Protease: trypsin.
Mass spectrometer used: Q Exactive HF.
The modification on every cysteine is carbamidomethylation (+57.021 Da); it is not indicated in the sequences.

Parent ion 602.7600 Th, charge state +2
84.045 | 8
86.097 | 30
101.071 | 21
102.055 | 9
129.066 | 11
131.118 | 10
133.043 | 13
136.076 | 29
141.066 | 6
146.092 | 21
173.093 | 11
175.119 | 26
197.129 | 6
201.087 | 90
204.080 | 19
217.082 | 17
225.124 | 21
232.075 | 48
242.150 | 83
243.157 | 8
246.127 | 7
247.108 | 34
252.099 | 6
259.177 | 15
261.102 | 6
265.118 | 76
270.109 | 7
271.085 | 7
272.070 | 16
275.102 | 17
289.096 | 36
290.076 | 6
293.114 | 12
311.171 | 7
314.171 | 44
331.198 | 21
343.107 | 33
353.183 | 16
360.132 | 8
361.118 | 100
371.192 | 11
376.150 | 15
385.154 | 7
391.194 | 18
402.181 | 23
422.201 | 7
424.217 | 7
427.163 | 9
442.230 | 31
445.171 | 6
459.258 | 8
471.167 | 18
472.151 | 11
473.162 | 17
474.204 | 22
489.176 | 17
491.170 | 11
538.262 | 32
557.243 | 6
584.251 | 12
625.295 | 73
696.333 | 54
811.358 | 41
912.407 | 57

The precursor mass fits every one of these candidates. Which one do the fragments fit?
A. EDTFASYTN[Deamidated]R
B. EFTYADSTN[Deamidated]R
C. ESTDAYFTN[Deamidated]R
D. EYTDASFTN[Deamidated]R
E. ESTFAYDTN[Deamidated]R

Candidate D, EYTDASFTN[Deamidated]R.

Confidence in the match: 0.98
Peak identities: 175.119 y1 +R, 391.194 y3 +TN[Deamidated], 538.262 y4 +F, 625.295 y5 +S, 696.333 y6 +A, 811.358 y7 +D, 912.407 y8 +T, 293.114 b2 +EY, 275.102 b2-H2O, 376.150 b3-H2O, 102.055 a1, 265.118 a2, 84.045 imm. E-H2O, 136.076 imm. Y